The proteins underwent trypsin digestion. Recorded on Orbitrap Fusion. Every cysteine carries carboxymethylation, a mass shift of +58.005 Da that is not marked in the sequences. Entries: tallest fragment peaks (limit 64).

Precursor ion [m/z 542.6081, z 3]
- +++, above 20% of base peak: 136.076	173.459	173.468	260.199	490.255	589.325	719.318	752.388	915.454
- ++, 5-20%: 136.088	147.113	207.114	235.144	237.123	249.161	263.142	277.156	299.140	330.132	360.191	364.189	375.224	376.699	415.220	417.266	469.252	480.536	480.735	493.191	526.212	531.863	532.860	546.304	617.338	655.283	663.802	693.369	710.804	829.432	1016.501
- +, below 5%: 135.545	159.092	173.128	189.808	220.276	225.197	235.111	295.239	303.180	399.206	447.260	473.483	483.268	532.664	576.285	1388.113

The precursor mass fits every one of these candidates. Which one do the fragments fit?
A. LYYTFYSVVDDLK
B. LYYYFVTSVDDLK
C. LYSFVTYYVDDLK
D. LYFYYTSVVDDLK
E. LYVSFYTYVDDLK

Option C: LYSFVTYYVDDLK.

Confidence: high, 99%
Annotation: 136.076: imm. Y, 752.388: y6+, 589.325: y5+, 915.454: y7+, 490.255: y4+, 260.199: y2+, 249.161: a2+, 207.114: internal-SF-CO, 1016.501: y8+, 330.132: internal-VDD, 277.156: b2+, 693.369: b6-H2O+, 364.189: b3+, 263.142: internal-YV, 376.699: y6++, 375.224: y3+, 235.144: internal-YV-CO, 147.113: y1+, 235.111: internal-SF